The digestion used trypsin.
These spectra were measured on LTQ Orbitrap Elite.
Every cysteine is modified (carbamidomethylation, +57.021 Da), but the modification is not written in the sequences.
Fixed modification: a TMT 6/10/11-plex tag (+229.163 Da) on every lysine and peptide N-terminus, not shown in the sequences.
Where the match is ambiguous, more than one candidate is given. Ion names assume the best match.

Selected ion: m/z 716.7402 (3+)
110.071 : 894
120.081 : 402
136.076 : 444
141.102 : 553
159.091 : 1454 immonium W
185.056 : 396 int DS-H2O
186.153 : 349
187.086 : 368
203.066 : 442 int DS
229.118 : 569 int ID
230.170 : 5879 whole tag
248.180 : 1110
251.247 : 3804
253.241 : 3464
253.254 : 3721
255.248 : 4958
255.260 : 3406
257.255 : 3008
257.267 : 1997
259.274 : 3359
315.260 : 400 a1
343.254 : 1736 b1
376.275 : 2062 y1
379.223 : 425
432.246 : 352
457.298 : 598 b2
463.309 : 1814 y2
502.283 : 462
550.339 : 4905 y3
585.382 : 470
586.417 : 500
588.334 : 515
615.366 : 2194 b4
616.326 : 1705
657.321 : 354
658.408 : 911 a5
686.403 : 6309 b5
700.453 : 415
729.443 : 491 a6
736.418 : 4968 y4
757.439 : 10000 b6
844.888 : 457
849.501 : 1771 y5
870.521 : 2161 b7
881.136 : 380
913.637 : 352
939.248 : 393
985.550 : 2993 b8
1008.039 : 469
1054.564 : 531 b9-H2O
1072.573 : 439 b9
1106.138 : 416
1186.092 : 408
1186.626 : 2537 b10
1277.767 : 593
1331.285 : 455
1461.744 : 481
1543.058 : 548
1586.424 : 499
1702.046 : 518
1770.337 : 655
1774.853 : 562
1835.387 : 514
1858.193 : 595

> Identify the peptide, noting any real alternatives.
* LNTGAAIDSNLIWSSK (very high)